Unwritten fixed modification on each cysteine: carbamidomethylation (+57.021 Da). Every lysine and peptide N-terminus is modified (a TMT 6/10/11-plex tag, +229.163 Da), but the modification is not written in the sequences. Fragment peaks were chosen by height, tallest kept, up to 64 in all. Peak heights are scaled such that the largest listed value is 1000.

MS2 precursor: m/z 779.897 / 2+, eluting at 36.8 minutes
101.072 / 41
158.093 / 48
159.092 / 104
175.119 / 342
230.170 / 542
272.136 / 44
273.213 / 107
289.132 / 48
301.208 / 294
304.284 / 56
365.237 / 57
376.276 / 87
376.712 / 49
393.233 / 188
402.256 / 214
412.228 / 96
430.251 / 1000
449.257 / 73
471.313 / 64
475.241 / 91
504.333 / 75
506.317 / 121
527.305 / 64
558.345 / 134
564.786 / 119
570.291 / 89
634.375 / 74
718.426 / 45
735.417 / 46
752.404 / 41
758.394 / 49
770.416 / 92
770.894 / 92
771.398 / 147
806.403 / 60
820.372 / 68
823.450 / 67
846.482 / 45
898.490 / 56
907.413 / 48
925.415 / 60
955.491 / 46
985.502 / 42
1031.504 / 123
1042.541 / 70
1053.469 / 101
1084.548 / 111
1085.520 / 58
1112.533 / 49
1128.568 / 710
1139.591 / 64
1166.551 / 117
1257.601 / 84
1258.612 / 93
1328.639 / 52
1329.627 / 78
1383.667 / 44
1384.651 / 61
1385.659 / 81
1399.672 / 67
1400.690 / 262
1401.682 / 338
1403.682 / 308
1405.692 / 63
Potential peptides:
1. YLQTYGEWNR, 0.99
Mods: only the fixed ones
Bonds covered: 8 of 9
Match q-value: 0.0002
Precursor neutral mass: 1557.779 Da
Residues the ladder does not order: W8-N9
Marked peaks: 101.07 is imm(Q) | 158.09 is y1-NH3 | 159.09 is imm(W) | 175.12 is y1 | 230.17 is cleaved tag | 272.14 is y2-NH3 | 365.24 is a1 | 393.23 is b1 | 475.24 is y3 | 506.32 is b2 | 634.38 is b3 | 735.42 is b4 | 770.89 is prec-H2O^2 | 771.40 is prec-H2O^2+i | 898.49 is b5 | 907.41 is y7-H2O | 925.42 is y7 | 955.49 is b6 | 1053.47 is y8 | 1084.55 is b7 | 1166.55 is y9 | 1384.65 is b9 | 1385.66 is b9+i
Likely co-fragmented peptide: AEPPQAMNALMR [z=2] - 430.25 is b2 | 527.31 is b3 | 806.40 is y7 | 823.45 is b6 | 1031.50 is y9 | 1128.57 is y10 | 1257.60 is y11

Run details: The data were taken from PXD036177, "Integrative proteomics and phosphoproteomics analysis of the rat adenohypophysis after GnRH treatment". The sample was obtained from Rattus norvegicus. Sample details: material: adenohypophysis; multiplexed conditions: negative control and GnRH (gonadorelin) treated. The enzyme used for digestion was trypsin. The fragmentation method was HCD, and the measurements were made on Q Exactive HF.